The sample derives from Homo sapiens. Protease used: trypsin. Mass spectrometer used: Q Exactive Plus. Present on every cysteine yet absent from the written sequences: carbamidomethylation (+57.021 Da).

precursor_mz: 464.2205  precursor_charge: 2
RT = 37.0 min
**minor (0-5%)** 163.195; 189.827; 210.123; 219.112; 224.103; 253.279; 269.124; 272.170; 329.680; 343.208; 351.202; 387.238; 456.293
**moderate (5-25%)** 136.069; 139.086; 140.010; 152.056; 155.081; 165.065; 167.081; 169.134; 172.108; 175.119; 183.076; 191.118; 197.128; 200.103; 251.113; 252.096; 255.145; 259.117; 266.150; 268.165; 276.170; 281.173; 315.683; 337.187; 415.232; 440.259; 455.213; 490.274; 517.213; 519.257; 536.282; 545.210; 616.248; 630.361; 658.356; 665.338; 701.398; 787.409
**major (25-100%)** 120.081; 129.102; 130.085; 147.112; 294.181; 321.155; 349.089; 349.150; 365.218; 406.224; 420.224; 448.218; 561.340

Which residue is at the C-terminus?
K, lysine.

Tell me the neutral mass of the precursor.
Subtract 1.00728 from the m/z and multiply the result by 2: 926.426 Da.

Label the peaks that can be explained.
y(1) (147.112), y(2) (294.181), y(3) (365.218), y(5) (561.340), y(5)(2+) (281.173), b(2) (200.103), y(1)-H2O (129.102), y(1)-NH3 (130.085), y(2)-H2O (276.170), y(6)-H3PO4 (630.361), y(6)-H3PO4(2+) (315.683), y(7)-H3PO4 (701.398), y(7)-H3PO4(2+) (351.202), b(2)-NH3 (183.076), b(3)-H3PO4 (269.124), b(3)-H2O (349.089), b(5)-H2O (545.210), b(6)-H3PO4 (536.282), b(6)-H2O (616.248), a(2) (172.108), p-H3PO4(2+) (415.232), p-H2O(2+) (455.213), internal PV-CO (169.134), internal AF-CO (191.118), internal PV (197.128), internal AF (219.112), internal PVA (268.165), F immonium (120.081)

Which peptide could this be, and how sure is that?
1) QAS[Phospho]PVAFK, probability 99%